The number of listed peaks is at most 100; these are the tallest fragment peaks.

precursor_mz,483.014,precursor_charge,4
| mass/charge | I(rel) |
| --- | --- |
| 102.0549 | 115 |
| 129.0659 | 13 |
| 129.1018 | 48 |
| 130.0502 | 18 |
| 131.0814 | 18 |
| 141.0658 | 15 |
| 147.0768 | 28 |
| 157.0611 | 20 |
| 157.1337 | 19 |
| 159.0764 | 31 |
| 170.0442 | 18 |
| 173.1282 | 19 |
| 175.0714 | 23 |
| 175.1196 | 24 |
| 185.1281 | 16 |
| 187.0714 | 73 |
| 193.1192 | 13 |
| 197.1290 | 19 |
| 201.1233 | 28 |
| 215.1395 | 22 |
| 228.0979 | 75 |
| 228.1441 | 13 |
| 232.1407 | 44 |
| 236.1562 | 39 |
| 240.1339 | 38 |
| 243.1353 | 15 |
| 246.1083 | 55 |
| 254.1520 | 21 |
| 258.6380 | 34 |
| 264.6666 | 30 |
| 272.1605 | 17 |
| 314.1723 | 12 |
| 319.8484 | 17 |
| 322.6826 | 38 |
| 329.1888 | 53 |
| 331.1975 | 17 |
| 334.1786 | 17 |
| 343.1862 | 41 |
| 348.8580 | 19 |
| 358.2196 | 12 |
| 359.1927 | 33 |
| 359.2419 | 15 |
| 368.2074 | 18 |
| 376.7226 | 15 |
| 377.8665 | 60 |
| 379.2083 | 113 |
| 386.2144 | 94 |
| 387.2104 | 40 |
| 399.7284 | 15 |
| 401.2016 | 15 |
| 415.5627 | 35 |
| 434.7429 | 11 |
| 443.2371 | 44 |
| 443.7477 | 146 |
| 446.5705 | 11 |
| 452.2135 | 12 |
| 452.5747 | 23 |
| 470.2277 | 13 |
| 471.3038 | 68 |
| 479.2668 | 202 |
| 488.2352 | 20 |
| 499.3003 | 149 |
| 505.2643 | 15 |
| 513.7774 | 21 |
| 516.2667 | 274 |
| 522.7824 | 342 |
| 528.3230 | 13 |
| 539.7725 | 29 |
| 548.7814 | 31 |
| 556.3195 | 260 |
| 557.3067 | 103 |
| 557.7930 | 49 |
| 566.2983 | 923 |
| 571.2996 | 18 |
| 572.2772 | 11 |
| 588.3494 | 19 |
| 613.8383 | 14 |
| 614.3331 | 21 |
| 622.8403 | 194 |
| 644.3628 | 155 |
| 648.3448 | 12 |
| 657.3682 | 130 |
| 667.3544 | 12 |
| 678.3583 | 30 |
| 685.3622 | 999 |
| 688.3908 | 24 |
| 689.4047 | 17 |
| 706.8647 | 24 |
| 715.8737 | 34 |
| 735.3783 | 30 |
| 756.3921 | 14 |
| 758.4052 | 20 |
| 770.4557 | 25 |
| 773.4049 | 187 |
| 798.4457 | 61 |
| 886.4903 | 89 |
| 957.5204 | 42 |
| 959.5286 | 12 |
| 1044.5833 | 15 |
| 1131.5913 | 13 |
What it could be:
- ARASLGEISSALEKHFGR - 0.99
Monoisotopic mass: 1928.0228 Da | Matched intensity: 87% | Cleavages seen: 15 of 17 | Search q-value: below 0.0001 | Observed mass: 1928.027 Da
Assigned peaks: {"102.0549": "Imm-E", "131.0814": "internal AS-CO", "141.0658": "internal AS-H2O", "147.0768": "internal SS-CO", "157.0611": "internal SS-H2O", "157.1337": "internal AL-CO", "159.0764": "internal AS", "173.1282": "internal SL-CO", "175.0714": "internal SS", "175.1196": "y1", "185.1281": "internal AL", "187.0714": "internal GE", "201.1233": "internal SL", "215.1395": "internal EI-CO", "228.0979": "internal SSA-H2O", "228.1441": "b2", "232.1407": "y2", "243.1353": "internal EI", "246.1083": "internal SSA", "254.1520": "internal ASL-H2O", "258.6380": "y4^2", "272.1605": "internal ASL", "314.1723": "y5-NH3^2", "319.8484": "y8^3", "322.6826": "y5^2", "334.1786": "b7-H2O^2", "343.1862": "b7^2", "348.8580": "y9^3", "358.2196": "a4", "359.1927": "internal ISSA", "368.2074": "b4-H2O", "377.8665": "y10^3", "379.2083": "y3", "386.2144": "b4", "387.2104": "y6^2", "399.7284": "b8^2", "401.2016": "internal SALE", "415.5627": "y11^3", "434.7429": "y7-H2O^2", "443.7477": "y7^2", "471.3038": "a5", "479.2668": "y8^2", "499.3003": "b5", "513.7774": "y9-H2O^2", "516.2667": "y4", "522.7824": "y9^2", "528.3230": "a6", "556.3195": "b6", "566.2983": "y10^2", "613.8383": "y11-H2O^2", "614.3331": "y11-NH3^2", "622.8403": "y11^2", "644.3628": "y5", "657.3682": "a7", "667.3544": "b7-H2O", "678.3583": "y12-H2O^2", "685.3622": "b7", "706.8647": "y13-H2O^2", "715.8737": "y13^2", "770.4557": "a8", "773.4049": "y6", "798.4457": "b8", "886.4903": "y7", "957.5204": "y8", "1131.5913": "y10"}

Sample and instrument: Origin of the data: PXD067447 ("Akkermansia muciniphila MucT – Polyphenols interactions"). Species: Akkermansia muciniphila ATCC BAA-835. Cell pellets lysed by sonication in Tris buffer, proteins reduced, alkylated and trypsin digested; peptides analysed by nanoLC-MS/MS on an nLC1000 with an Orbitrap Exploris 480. Experimental condition: strain: MucT (ATCC BAA-835); material: cells; medium: basal medium; treatment: vehicle control; time: 21 h. Peptides were produced with trypsin as the protease. Instrument and fragmentation method: Orbitrap Exploris 480, HCD.